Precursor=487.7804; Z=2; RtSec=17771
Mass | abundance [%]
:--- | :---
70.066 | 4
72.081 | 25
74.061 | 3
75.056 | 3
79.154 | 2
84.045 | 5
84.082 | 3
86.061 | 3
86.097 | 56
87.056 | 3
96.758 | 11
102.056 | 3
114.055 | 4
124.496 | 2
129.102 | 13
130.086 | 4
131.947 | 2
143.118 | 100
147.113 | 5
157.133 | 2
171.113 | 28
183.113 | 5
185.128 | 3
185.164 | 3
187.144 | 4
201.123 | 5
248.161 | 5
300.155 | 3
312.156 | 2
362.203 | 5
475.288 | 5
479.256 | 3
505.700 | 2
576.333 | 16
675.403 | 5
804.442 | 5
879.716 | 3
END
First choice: GIEVTLNTK
Estimated probability: 99%
Competing matches: n/a
Formula: C42H75N11O15; Calculated mass: 973.5444 Da; Error: +1.9 ppm; Explained intensity: 85%; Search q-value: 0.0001; Source protein: D-3-phosphoglycerate dehydrogenase (TRIADDRAFT_37449, B3RTC6); Order not shown by the fragments: G1-I2
Peaks accounted for:
mz,ion
72.081,imm. V
74.061,imm. T
84.045,imm. E-H2O
84.082,imm. K-NH3
86.097,imm. L/I
87.056,imm. N
102.056,imm. E
129.102,y1-H2O
130.086,y1-NH3
143.118,a2
147.113,y1
171.113,b2
183.113,internal VT-H2O
201.123,internal VT
248.161,y2
300.155,b3
362.203,y3
475.288,y4
576.333,y5
675.403,y6
804.442,y7

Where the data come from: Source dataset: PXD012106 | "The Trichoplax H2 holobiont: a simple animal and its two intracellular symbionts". Organism(s): Trichoplax sp. H2. Conditions of this sample: material: whole animals. Proteolytic enzyme: trypsin. Instrument: Q Exactive (fragmentation by HCD).